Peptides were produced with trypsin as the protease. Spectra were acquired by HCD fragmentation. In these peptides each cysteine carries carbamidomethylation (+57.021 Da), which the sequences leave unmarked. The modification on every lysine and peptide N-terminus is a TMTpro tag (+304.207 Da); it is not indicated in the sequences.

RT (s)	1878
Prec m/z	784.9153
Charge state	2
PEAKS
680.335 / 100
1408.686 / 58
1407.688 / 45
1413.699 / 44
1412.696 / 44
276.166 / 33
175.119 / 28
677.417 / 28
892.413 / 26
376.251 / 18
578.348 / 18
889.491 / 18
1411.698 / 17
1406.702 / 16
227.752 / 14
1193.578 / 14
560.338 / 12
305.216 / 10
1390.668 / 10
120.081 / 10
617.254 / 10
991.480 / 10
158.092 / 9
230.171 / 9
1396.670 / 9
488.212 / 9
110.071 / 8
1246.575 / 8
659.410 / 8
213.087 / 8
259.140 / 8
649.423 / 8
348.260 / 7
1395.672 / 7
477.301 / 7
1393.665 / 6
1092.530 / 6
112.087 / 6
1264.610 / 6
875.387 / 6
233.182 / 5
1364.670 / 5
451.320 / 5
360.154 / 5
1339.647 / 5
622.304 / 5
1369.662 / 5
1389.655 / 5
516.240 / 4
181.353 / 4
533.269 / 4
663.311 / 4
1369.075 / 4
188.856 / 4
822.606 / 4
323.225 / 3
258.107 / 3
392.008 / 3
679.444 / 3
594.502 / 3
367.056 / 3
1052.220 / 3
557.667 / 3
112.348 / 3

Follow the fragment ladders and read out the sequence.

For the precursor at m/z 784.9153 in charge state 2+, the neutral mass is 1567.816 Da.

Series: y; read from: C-terminus; start: water plus a proton (19.018):
y1 175.119: +156.101 = R
y2 276.166: +101.047 = T
y4 533.269: +257.103 = a gap, perhaps A + W, or C(+57.02) + P, or E + Q
y5 680.335: +147.066 = F
y7 892.413: +212.078 = a gap, perhaps D + P
y8 991.480: +99.067 = V
y9 1092.530: +101.050 = T
y10 1193.578: +101.048 = T
From the last y ion to the whole peptide (MH+): 375.25 = A with the terminal +304.21

b series, read from the N-terminus, starting from a proton (1.007):
b1 376.251: +375.244 = A with the terminal +304.21
b2 477.301: +101.050 = T
b3 578.348: +101.047 = T
b4 677.417: +99.069 = V
b6 889.491: +212.074 = a gap, perhaps D + P

These steps get as far as ATTV<gap 212.074>F<gap 257.103>TR, leaving the gaps open.

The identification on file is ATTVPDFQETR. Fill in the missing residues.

212.074 = PD (calculated 212.080)
257.103 = QE (calculated 257.101)
Peptide mass: 1567.817 Da (calculated).

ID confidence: 0.99
Fragment ions:
680.34	y5
276.17	y2
175.12	y1
677.42	b4
892.41	y7
376.25	b1
578.35	b3
889.49	b6
1193.58	y10
560.34	b3-H2O
305.22	cleaved tag
120.08	imm(F)
617.25	internal-PDFQE
991.48	y8
158.09	y1-NH3
488.21	internal-PDFQ
659.41	b4-H2O
213.09	internal-PD
259.14	y2-NH3
649.42	a4
348.26	a1
477.30	b2
1092.53	y9
112.09	imm(R-NH3)
875.39	y7-NH3
360.15	internal-PDF
516.24	y4-NH3
533.27	y4
663.31	y5-NH3
258.11	internal-QE